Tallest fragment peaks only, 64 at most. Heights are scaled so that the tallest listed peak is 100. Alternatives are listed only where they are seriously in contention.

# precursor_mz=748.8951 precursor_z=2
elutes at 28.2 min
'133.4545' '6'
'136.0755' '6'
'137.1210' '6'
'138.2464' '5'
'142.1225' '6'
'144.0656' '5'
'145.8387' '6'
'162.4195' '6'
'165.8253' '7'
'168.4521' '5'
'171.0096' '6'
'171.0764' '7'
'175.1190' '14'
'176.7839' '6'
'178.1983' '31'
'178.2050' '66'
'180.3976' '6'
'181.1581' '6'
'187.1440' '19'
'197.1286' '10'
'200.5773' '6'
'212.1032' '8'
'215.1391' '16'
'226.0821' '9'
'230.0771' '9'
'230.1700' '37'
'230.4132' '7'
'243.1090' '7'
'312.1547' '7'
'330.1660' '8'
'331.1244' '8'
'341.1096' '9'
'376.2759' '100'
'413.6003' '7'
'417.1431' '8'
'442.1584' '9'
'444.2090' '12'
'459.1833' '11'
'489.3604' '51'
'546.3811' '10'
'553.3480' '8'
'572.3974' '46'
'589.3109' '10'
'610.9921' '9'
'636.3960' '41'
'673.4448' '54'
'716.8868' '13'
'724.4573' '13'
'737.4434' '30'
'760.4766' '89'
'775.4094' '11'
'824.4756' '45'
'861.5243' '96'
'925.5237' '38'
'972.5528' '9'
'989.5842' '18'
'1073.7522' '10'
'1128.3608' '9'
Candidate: LTDNQTSTM[+15.9949]IK[+229.1629]
ID confidence: 99%
Mods: oxidation on M9 and a TMT 6/10/11-plex tag on K11
Mass error: +0.1 ppm
Bond coverage: 9 of 10
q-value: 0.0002
Precursor neutral mass: 1495.776 Da
Assignments:
'133.4545' '6' [n/a]
'136.0755' '6' [n/a]
'137.1210' '6' [n/a]
'138.2464' '5' [n/a]
'142.1225' '6' [n/a]
'144.0656' '5' [n/a]
'145.8387' '6' [n/a]
'162.4195' '6' [n/a]
'165.8253' '7' [n/a]
'168.4521' '5' [n/a]
'171.0096' '6' [n/a]
'171.0764' '7' [n/a]
'175.1190' '14' [n/a]
'176.7839' '6' [n/a]
'178.1983' '31' [n/a]
'178.2050' '66' [n/a]
'180.3976' '6' [n/a]
'181.1581' '6' [n/a]
'187.1440' '19' [a2]
'197.1286' '10' [b2-H2O]
'200.5773' '6' [n/a]
'212.1032' '8' [n/a]
'215.1391' '16' [b2]
'226.0821' '9' [n/a]
'230.0771' '9' [n/a]
'230.1700' '37' [tag ion]
'230.4132' '7' [n/a]
'243.1090' '7' [n/a]
'312.1547' '7' [b3-H2O]
'330.1660' '8' [b3]
'331.1244' '8' [int. TDN]
'341.1096' '9' [n/a]
'376.2759' '100' [y1]
'413.6003' '7' [n/a]
'417.1431' '8' [n/a]
'442.1584' '9' [n/a]
'444.2090' '12' [b4]
'459.1833' '11' [int. TDNQ]
'489.3604' '51' [y2]
'546.3811' '10' [n/a]
'553.3480' '8' [n/a]
'572.3974' '46' [y3-CH4SO]
'589.3109' '10' [n/a]
'610.9921' '9' [n/a]
'636.3960' '41' [y3]
'673.4448' '54' [y4-CH4SO]
'716.8868' '13' [n/a]
'724.4573' '13' [n/a]
'737.4434' '30' [y4]
'760.4766' '89' [y5-CH4SO]
'775.4094' '11' [n/a]
'824.4756' '45' [y5]
'861.5243' '96' [y6-CH4SO]
'925.5237' '38' [y6]
'972.5528' '9' [n/a]
'989.5842' '18' [y7-CH4SO]
'1073.7522' '10' [n/a]
'1128.3608' '9' [n/a]

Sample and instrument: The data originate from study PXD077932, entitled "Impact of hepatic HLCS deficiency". Sample: Mus musculus. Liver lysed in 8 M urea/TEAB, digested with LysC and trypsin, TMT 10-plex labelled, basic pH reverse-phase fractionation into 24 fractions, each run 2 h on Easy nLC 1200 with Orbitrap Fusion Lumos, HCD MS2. Recorded for this sample: run type: fraction series; material: liver; genotype: Hlcs floxed; time: 24 h fasted; tmt mix: eGFP-injected control and iCre-injected Hlcs liver knockout; fraction: 12. The digestion used trypsin. Mass spectrometer: Orbitrap Fusion Lumos. Fragmentation method: HCD.